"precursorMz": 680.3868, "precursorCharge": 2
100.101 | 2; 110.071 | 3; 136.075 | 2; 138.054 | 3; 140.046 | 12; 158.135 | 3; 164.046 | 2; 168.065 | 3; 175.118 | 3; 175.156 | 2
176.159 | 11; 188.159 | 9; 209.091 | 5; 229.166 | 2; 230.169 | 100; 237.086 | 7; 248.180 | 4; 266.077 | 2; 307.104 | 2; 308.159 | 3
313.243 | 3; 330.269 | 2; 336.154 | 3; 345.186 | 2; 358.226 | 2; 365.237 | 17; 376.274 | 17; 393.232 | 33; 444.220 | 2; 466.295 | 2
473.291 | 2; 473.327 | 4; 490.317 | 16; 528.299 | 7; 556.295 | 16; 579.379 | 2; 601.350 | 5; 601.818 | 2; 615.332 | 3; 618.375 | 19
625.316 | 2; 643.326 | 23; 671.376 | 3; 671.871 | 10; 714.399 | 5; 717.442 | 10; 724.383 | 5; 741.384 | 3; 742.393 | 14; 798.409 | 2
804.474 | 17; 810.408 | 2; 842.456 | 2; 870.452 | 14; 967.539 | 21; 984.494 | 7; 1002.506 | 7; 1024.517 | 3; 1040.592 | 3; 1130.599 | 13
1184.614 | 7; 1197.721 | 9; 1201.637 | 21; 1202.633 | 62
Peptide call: [TMT6plex]-YYSVQNK[TMT6plex] (prob. 99%)
PTMs: a TMT 6/10/11-plex tag on the N-terminus and a TMT 6/10/11-plex tag on K7 | Theoretical neutral mass: 1358.7600 Da | Precursor error: -0.7 ppm | Matched intensity: 62% | Protein match: t-SNARE coiled-coil homology domain-containing protein (NEMVEDRAFT_v1g227259, A7SJJ7) | Protein positions: 139-145 | Organism: Nematostella vectensis | Observed mass: 1358.759 Da | Residues the ladder does not order: none
Marked peaks:
100.101 | 2 (unknown); 110.071 | 3 (unknown); 136.075 | 2 (imm. Y); 138.054 | 3 (unknown); 140.046 | 12 (unknown); 158.135 | 3 (unknown); 164.046 | 2 (unknown); 168.065 | 3 (unknown); 175.118 | 3 (unknown); 175.156 | 2 (unknown)
176.159 | 11 (unknown); 188.159 | 9 (unknown); 209.091 | 5 (unknown); 229.166 | 2 (unknown); 230.169 | 100 (intact tag); 237.086 | 7 (unknown); 248.180 | 4 (unknown); 266.077 | 2 (unknown); 307.104 | 2 (unknown); 308.159 | 3 (unknown)
313.243 | 3 (unknown); 330.269 | 2 (unknown); 336.154 | 3 (unknown); 345.186 | 2 (unknown); 358.226 | 2 (unknown); 365.237 | 17 (a1); 376.274 | 17 (y1); 393.232 | 33 (b1); 444.220 | 2 (unknown); 466.295 | 2 (unknown)
473.291 | 2 (y2-NH3); 473.327 | 4 (unknown); 490.317 | 16 (y2); 528.299 | 7 (a2); 556.295 | 16 (b2); 579.379 | 2 (unknown); 601.350 | 5 (y3-NH3); 601.818 | 2 (unknown); 615.332 | 3 (a3); 618.375 | 19 (y3)
625.316 | 2 (b3-H2O); 643.326 | 23 (b3); 671.376 | 3 (p-H2O++); 671.871 | 10 (p-NH3++); 714.399 | 5 (a4); 717.442 | 10 (y4); 724.383 | 5 (b4-H2O); 741.384 | 3 (unknown); 742.393 | 14 (b4); 798.409 | 2 (unknown)
804.474 | 17 (y5); 810.408 | 2 (unknown); 842.456 | 2 (a5); 870.452 | 14 (b5); 967.539 | 21 (y6); 984.494 | 7 (b6); 1002.506 | 7 (unknown); 1024.517 | 3 (unknown); 1040.592 | 3 (unknown); 1130.599 | 13 (unknown)
1184.614 | 7 (unknown); 1197.721 | 9 (unknown); 1201.637 | 21 (unknown); 1202.633 | 62 (unknown)

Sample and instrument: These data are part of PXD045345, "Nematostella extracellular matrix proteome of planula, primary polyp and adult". The sample was taken from Nematostella vectensis. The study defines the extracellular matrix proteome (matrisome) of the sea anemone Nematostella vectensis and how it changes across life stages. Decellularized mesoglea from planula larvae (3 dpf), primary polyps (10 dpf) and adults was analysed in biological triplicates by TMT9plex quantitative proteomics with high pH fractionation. Sample details: material: decellularized mesoglea (extracellular matrix). Digest: trypsin. Acquisition instrument: Q Exactive.